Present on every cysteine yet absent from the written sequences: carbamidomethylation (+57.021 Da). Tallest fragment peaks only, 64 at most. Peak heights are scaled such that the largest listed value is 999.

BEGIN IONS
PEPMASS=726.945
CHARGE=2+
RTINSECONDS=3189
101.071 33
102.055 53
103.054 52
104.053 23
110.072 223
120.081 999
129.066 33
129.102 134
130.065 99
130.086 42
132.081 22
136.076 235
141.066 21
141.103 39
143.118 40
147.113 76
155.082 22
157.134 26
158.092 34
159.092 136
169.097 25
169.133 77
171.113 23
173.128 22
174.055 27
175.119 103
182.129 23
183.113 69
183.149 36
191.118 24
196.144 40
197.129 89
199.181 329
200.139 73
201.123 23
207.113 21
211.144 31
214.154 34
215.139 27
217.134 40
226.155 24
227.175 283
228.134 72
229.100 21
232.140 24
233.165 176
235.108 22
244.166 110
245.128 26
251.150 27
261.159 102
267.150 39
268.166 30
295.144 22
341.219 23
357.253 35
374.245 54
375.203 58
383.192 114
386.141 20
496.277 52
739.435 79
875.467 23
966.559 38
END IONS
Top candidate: LIFINLPVADLPK
Confidence in the match: 99%
Also possible: n/a
Calculated monoisotopic mass: 1451.8752 Da
Explained intensity: 65%
Source protein: Lactoylglutathione lyase (F7D13_04425, A0ABX6EEV9)
Residues: 4-16
Measured neutral mass: 1451.875 Da
Order not shown by the fragments: N5-L6, P7-D10
Peak labels: 120.081 [imm F] | 129.102 [y1-H2O] | 130.086 [y1-NH3] | 143.118 [int. VA-CO] | 147.113 [y1] | 169.133 [int. PV-CO] | 171.113 [int. VA] | 183.149 [int. LP-CO] | 197.129 [int. PV] | 199.181 [a2] | 200.139 [int. IN-CO] | 211.144 [int. LP] | 226.155 [y2-H2O] | 227.175 [b2] | 228.134 [int. IN] | 233.165 [int. IF-CO] | 244.166 [y2] | 261.159 [int. IF] | 268.166 [int. PVA] | 341.219 [int. INL] | 357.253 [y3] | 374.245 [b3] | 375.203 [int. FIN] | 383.192 [int. PVAD] | 496.277 [int. PVADL] | 739.435 [y7] | 966.559 [y9]

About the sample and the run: Sample details: organism: bioreactor microbial community (Methylocystis, Pseudoxanthomonas, Meiothermus); treatment: methane with selenate as electron acceptor. Proteolysis: trypsin. MS/MS on Q Exactive Plus, fragmentation by HCD.